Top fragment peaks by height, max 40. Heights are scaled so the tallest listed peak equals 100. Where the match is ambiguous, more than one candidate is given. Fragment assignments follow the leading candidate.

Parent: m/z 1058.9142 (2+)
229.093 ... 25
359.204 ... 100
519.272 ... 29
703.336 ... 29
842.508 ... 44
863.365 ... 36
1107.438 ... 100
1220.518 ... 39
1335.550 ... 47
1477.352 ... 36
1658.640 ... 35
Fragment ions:
y3: 359.204
y6: 703.336
y7: 863.365
y9: 1107.438
y10: 1220.518
y11: 1335.550
y13: 1658.640
Proposed sequence: GDGQTC(+57.02)YDIDEC(+57.02)SEQPSR
Probability correct: 90%
PTMs: carbamidomethylation on C6 and carbamidomethylation on C12 | Calculated mass: 2115.8110 Da | Share of listed intensity explained: 74% | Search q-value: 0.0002 | From protein: Nidogen-1 (Nid1, P10493) | Location: 701-718 | Taxon: Mus musculus | Order not shown by the fragments: G1-T5, C6-Y7, D10-E11, S13-Q15, P16-R18

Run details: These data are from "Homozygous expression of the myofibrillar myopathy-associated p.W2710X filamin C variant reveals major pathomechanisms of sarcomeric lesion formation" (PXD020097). The sample was sourced from Mus musculus. Recorded for this sample: material: soleus muscle fiber sarcoplasm, laser-microdissected; extract: tryptic digest. Proteolysis was carried out with trypsin. Measurements were performed with Q Exactive as the instrument.